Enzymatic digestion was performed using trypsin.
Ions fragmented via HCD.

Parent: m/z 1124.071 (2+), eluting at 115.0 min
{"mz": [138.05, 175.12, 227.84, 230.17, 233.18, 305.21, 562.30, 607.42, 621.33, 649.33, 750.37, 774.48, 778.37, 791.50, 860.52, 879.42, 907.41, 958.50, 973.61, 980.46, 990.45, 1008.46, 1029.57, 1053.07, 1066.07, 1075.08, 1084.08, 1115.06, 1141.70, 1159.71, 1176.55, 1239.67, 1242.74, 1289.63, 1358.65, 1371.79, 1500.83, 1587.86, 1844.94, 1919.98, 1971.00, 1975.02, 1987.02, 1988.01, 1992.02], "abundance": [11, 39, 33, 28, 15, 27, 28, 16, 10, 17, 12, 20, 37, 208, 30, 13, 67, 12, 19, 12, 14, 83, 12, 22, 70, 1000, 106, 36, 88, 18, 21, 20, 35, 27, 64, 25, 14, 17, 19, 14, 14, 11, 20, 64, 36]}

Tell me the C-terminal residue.
That is arginine (R).

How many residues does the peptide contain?
It has 14 residues.

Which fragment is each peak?
175.12 -> y1; 607.42 -> y2; 791.50 -> y4; 958.50 -> y5; 1239.67 -> y8; 562.30 -> b2; 649.33 -> b3; 778.37 -> b4; 907.41 -> b5; 1008.46 -> b6; 1176.55 -> b8; 1289.63 -> b9; 774.48 -> y4-NH3; 860.52 -> y5-H3PO4; 973.61 -> y6-H3PO4; 1141.70 -> y8-H3PO4; 1242.74 -> y9-H3PO4; 1371.79 -> y10-H3PO4; 1500.83 -> y11-H3PO4; 1587.86 -> y12-H3PO4; 990.45 -> b6-H2O; 1358.65 -> b10-H3PO4; 621.33 -> a3; 750.37 -> a4; 879.42 -> a5; 980.46 -> a6; 1075.08 -> precursor-H3PO4++; 1115.06 -> precursor-H2O++; 305.21 -> whole tag

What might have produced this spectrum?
{"[+304.2071]-PC[+57.0215]SEETPAIS[+79.9663]PSK[+304.2071]R": 0.99}

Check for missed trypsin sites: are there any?
1 missed: after K13.